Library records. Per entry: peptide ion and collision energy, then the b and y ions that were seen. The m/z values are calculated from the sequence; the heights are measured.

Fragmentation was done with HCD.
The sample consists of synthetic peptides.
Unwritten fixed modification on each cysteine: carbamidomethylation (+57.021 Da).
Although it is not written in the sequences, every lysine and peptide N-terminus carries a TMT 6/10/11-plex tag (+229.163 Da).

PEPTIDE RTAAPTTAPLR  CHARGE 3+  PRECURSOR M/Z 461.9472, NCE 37
175.119, 93 (y1)
193.132, 4 (y3++)
193.639, 11 (b1++)
244.163, 11 (b2++)
279.682, 19 (b3++)
288.203, 5 (y2)
315.200, 29 (b4++)
363.727, 22 (b5++)
378.224, 11 (y7++)
385.256, 62 (y3)
414.250, 26 (b6++)
456.293, 64 (y4)
464.774, 66 (b7++)
500.293, 100 (b8++)
548.819, 12 (b9++)
557.341, 99 (y5)
558.356, 51 (b3)
605.361, 16 (b10++)
629.393, 34 (b4)
658.388, 98 (y6)
755.441, 80 (y7)
826.478, 12 (y8)
827.494, 16 (b6)
897.515, 17 (y9)
928.541, 10 (b7)
998.563, 10 (y10)
999.578, 23 (b8)

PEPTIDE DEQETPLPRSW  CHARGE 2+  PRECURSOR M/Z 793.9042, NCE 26
648.343, 100 (b9++)
731.341, 100 (b4)
755.420, 50 (y6)
832.389, 100 (b5)
856.468, 100 (y7)
1042.525, 100 (b7)
1242.611, 50 (y10)

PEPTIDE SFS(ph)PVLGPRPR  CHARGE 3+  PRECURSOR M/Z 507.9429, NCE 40
175.119, 49 (y1)
263.166, 12 (y4++)
272.172, 34 (y2)
291.677, 39 (y5++)
317.202, 35 (b1)
348.219, 41 (y6++)
397.753, 5 (y7++)
428.273, 1 (y3)
446.280, 100 (y8++)
464.271, 28 (b2)
525.326, 15 (y4)
582.347, 41 (y5)
695.431, 28 (y6)
794.500, 6 (y7)
827.390, 3 (b5)
891.552, 3 (y8)

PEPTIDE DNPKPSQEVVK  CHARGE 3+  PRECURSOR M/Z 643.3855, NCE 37
345.197, 55 (b1)
376.276, 57 (y1)
457.279, 100 (b4++)
459.240, 45 (b2)
475.344, 41 (y2)
505.805, 3 (b5++)
508.303, 5 (y7++)
549.321, 12 (b6++)
556.293, 5 (b3)
574.413, 28 (y3)
613.351, 22 (b7++)
677.872, 66 (b8++)
686.932, 7 (y8++)
703.455, 22 (y4)
727.406, 41 (b9++)
735.458, 59 (y9++)
776.940, 24 (b10++)
792.480, 52 (y10++)
831.514, 10 (y5)
913.551, 14 (b4)
918.546, 14 (y6)
1015.599, 91 (y7)
1354.737, 3 (b8)

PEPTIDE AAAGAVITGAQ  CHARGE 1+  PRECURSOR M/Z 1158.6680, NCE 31
147.076, 2 (y1)
218.114, 2 (y2)
275.135, 1 (y3)
301.207, 14 (b1)
372.244, 20 (b2)
376.183, 4 (y4)
443.282, 21 (b3)
489.267, 3 (y5)
500.303, 21 (b4)
571.340, 77 (b5)
670.409, 100 (b6)
783.493, 56 (b7)
884.540, 25 (b8)
941.562, 16 (b9)
1012.599, 17 (b10)

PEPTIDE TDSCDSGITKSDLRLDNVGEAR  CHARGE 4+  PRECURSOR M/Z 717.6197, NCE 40
175.119, 35 (y1)
246.156, 55 (y2)
266.148, 1 (y5++)
331.218, 7 (b1)
375.199, 2 (y3)
432.220, 10 (y4)
446.245, 27 (b2)
515.275, 4 (y9++)
531.289, 6 (y5)
533.277, 9 (b3)
571.817, 100 (y10++)
629.331, 2 (y11++)
645.331, 35 (y6)
658.371, 2 (y16+++)
687.381, 8 (y17+++)
693.307, 5 (b4)
703.373, 1 (b15+++)
741.716, 6 (b16+++)
760.358, 9 (y7)
762.392, 6 (b10++)
779.730, 3 (b17+++)
805.908, 3 (b11++)
808.078, 2 (y20+++)
808.334, 25 (b5)
831.760, 2 (b19+++)
846.420, 1 (y21+++)
863.422, 40 (b12++)
873.442, 16 (y8)
874.774, 6 (b20+++)
895.366, 4 (b6)
898.453, 10 (b21+++)
902.000, 2 (y14++)
998.015, 6 (b14++)
1030.568, 2 (y17++)
1065.472, 3 (b8)
1142.628, 4 (y10)

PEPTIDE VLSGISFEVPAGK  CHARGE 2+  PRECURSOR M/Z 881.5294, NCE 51
329.239, 100 (b1)
376.276, 12 (y1)
433.297, 19 (y2)
442.323, 42 (b2)
504.334, 10 (y3)
529.355, 36 (b3)
586.376, 54 (b4)
601.387, 28 (y4)
699.460, 18 (b5)
700.456, 4 (y5)
786.492, 18 (b6)
933.561, 3 (b7)
1062.603, 1 (b8)

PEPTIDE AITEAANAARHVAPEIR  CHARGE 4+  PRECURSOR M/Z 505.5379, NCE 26
175.119, 5 (y1)
257.653, 25 (y4++)
288.203, 31 (y2)
293.171, 3 (y5++)
301.207, 3 (b1)
411.899, 11 (y11+++)
414.291, 18 (b2)
417.246, 2 (y3)
435.578, 15 (y12+++)
445.916, 25 (b11+++)
459.257, 16 (y13+++)
478.939, 30 (b12+++)
489.286, 3 (y8++)
502.618, 62 (b13+++)
514.298, 71 (y4)
524.804, 26 (y9++)
535.953, 2 (y15+++)
560.323, 38 (y10++)
577.983, 13 (b15+++)
585.336, 26 (y5)
599.841, 10 (b10++)
617.344, 100 (y11++)
644.382, 61 (b4)
652.863, 59 (y12++)
668.370, 54 (b11++)
684.404, 3 (y6)
688.381, 34 (y13++)
715.419, 38 (b5)
717.904, 7 (b12++)
752.903, 8 (y14++)
753.423, 16 (b13++)
786.456, 11 (b6)
821.463, 2 (y7)

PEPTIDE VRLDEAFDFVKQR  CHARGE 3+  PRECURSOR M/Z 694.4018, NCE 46
175.119, 100 (y1)
243.174, 14 (b2++)
299.716, 2 (b3++)
303.178, 15 (y2)
329.239, 37 (b1)
330.721, 5 (y3++)
357.229, 73 (b4++)
380.256, 4 (y4++)
421.750, 21 (b5++)
453.790, 58 (y5++)
457.269, 8 (b6++)
485.340, 25 (b2)
511.303, 3 (y6++)
530.803, 8 (b7++)
588.317, 83 (b8++)
598.424, 8 (b3)
620.356, 5 (y8++)
660.435, 11 (y3)
661.851, 9 (b9++)
684.877, 4 (y9++)
711.385, 3 (b10++)
713.451, 57 (b4)
759.504, 3 (y4)
842.493, 20 (b5)
906.572, 19 (y5)
913.530, 8 (b6)
954.043, 9 (b12++)
1060.599, 7 (b7)
1168.668, 5 (y7)
1175.626, 57 (b8)
1322.694, 7 (b9)
1368.747, 5 (y9)
1421.763, 5 (b10)
1483.774, 2 (y10)

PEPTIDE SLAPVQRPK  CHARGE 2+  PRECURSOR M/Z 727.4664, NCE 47
317.202, 73 (b1)
376.276, 15 (y1)
430.286, 51 (b2)
473.328, 100 (y2)
491.306, 4 (b7++)
501.323, 44 (b3)
539.832, 3 (b8++)
598.376, 4 (b4)
697.445, 11 (b5)
757.488, 4 (y4)
825.503, 6 (b6)
856.557, 4 (y5)
953.609, 20 (y6)
1024.646, 10 (y7)
1137.731, 6 (y8)

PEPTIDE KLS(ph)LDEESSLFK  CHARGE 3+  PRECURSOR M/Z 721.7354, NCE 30
294.218, 17 (b1++)
350.760, 33 (b2++)
376.276, 84 (y1)
434.259, 11 (b3++)
490.801, 5 (b4++)
523.344, 100 (y2)
548.314, 98 (b5++)
612.836, 45 (b6++)
636.428, 33 (y3)
677.357, 58 (b7++)
723.460, 41 (y4)
810.492, 49 (y5)
894.465, 8 (b11++)
939.535, 26 (y6)
1068.578, 36 (y7)
1183.604, 10 (y8)
1296.688, 17 (y9)

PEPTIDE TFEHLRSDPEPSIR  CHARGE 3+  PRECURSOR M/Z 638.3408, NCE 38
175.119, 30 (y1)
288.203, 2 (y2)
331.218, 5 (b1)
372.698, 13 (b4++)
429.240, 2 (b5++)
472.288, 39 (y4)
478.286, 3 (b2)
507.290, 4 (b6++)
528.775, 1 (y9++)
550.806, 2 (b7++)
585.317, 1 (y10++)
607.329, 19 (b3)
608.320, 100 (b8++)
653.847, 6 (y11++)
656.846, 3 (b9++)
698.383, 74 (y6)
721.367, 20 (b10++)
744.388, 7 (b4)
769.894, 1 (b11++)
791.902, 2 (y13++)
813.410, 7 (y7)
857.472, 2 (b5)
869.952, 3 (b13++)
900.442, 3 (y8)

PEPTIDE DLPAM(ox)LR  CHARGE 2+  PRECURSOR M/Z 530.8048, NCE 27
175.119, 88 (y1)
288.203, 11 (y2)
345.197, 100 (b1)
458.281, 54 (b2)
603.328, 36 (y5)
626.371, 37 (b4)
716.412, 45 (y6)
773.406, 46 (b5)
886.491, 19 (b6)